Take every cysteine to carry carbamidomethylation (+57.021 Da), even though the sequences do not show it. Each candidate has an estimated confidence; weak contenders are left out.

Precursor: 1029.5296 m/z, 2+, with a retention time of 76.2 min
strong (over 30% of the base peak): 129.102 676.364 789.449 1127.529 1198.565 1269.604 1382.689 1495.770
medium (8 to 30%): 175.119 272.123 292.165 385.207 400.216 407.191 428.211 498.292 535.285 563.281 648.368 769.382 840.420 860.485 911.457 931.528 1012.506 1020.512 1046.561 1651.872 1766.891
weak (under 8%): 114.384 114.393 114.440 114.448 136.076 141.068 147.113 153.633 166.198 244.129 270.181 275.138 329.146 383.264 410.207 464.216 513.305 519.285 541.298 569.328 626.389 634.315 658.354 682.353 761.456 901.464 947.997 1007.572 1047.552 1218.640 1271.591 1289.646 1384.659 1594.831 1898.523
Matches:
- YKDGVLIAADTAASYGSTVR	confident
Mods: none | Molecular formula: C90H144N24O31 | Precursor mass error: +0.8 ppm | Bonds covered: 16 of 19 | Precursor neutral mass: 2057.045 Da
Annotated peaks:
* 136.076 = Y immonium
* 175.119 = y1
* 244.129 = internal-KD
* 270.181 = internal-GVL
* 272.123 = internal-DGV
* 275.138 = b2-NH3
* 292.165 = b2
* 383.264 = internal-GVLI
* 385.207 = internal-DGVL
* 400.216 = internal-KDGV
* 407.191 = b3
* 464.216 = b4
* 519.285 = y5
* 535.285 = a5
* 563.281 = b5
* 648.368 = a6
* 658.354 = b6-H2O
* 676.364 = b6
* 682.353 = y6
* 761.456 = a7
* 769.382 = y7
* 789.449 = b7
* 840.420 = y8
* 860.485 = b8
* 911.457 = y9
* 931.528 = b9
* 947.997 = y19++
* 1012.506 = y10
* 1020.512 = precursor-H2O++
* 1046.561 = b10
* 1127.529 = y11
* 1198.565 = y12
* 1218.640 = b12
* 1269.604 = y13
* 1382.689 = y14
* 1495.770 = y15
* 1594.831 = y16
* 1651.872 = y17
* 1766.891 = y18

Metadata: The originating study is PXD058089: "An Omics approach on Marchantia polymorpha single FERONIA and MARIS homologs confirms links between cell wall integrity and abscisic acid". The sample material stems from Marchantia polymorpha. Sample details: run type: fraction series; material: thallus with rhizoids; pooled conditions: Tak-1, Tak-2, Mpfer-1, Mpmri-1; extract: strong cation exchange fractionation; fraction: SCX fraction 8. The digest was prepared with trypsin. Which instrument and fragmentation? Q Exactive Plus and HCD.